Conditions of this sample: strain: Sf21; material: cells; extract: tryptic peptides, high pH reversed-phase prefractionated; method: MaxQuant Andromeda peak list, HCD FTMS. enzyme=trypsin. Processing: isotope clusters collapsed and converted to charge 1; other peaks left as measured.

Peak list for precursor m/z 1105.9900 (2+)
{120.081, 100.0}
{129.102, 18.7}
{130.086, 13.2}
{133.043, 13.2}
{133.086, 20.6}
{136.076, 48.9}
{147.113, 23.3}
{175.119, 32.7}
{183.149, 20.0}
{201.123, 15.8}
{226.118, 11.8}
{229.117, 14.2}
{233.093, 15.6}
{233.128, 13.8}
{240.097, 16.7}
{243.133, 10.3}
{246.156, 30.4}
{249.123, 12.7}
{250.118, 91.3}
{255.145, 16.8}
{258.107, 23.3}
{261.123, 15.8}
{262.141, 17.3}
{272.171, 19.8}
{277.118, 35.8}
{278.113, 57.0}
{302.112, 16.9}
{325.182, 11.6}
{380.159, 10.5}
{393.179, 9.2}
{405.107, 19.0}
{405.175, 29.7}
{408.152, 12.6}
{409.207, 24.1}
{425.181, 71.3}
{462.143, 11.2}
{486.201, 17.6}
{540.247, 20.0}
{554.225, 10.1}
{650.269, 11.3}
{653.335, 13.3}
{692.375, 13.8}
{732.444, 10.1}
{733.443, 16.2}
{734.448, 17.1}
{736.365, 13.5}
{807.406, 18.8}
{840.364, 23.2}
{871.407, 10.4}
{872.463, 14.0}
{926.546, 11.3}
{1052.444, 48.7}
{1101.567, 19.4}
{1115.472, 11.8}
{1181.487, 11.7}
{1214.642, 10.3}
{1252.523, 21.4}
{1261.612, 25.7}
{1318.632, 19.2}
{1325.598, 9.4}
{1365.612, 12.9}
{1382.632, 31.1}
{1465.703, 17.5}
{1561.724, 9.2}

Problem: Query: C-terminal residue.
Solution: Lysine, written K.

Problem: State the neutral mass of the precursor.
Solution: 2209.965 Da, calculated as (m/z − 1.00728) × 2.

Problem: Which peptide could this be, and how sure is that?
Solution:
1. NYFEQFGPIEDAM(ox)LMFDK [0.99]

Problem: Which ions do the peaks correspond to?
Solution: y(1) +K at 147.113; y(2) +D at 262.141; y(3) +F at 409.207; y(4) +M at 540.247; y(5) +L at 653.335; y(7) +AM(ox) at 871.407; y(9) +ED at 1115.472; y(12) +GPI at 1382.632; b(2) +NY at 278.113; b(3) +F at 425.181; b(4) +E at 554.225; y(1)-18 at 129.102; y(1)-17 at 130.086; y(6)-64 at 736.365; y(7)-64 at 807.406; y(11)-64 at 1261.612; y(12)-64 at 1318.632; y(12)-17 at 1365.612; y(13)-64 at 1465.703; b(3)-17 at 408.152; a(2) at 250.118; internal EQ-18 at 240.097; internal IE at 243.133; internal FE-28 at 249.123; internal EQ at 258.107; internal FE at 277.118; internal FEQ at 405.175; imm. F at 120.081; imm. Y at 136.076